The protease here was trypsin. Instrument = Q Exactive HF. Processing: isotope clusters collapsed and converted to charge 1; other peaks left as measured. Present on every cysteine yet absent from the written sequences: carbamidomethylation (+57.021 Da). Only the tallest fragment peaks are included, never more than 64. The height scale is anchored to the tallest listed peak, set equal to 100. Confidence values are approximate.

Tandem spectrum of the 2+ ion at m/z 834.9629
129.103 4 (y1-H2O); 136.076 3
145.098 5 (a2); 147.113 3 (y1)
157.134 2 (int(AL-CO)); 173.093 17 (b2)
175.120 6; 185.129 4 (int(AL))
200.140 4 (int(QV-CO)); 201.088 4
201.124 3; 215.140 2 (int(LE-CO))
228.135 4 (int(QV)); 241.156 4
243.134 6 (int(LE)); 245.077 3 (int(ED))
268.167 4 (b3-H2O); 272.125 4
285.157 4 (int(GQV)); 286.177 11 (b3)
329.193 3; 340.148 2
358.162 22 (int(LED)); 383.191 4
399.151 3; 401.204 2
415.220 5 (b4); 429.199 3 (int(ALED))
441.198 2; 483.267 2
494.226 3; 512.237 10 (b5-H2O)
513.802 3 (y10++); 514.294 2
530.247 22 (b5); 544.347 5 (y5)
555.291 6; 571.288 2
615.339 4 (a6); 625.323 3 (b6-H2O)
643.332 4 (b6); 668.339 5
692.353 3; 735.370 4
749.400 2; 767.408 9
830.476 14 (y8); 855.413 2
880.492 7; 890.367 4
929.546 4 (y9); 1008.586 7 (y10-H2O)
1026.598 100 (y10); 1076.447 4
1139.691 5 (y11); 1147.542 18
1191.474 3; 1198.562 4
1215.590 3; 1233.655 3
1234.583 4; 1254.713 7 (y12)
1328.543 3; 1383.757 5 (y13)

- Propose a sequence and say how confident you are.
  TALEDIPVGTQGQVIK
ID confidence: very high
Lower-ranked matches: none

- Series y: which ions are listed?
  y1, y5, y8, y9, y10, y11, y12 and y13.

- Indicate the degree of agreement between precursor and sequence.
  We calculate m/z 834.9620, so the error is +1.1 ppm.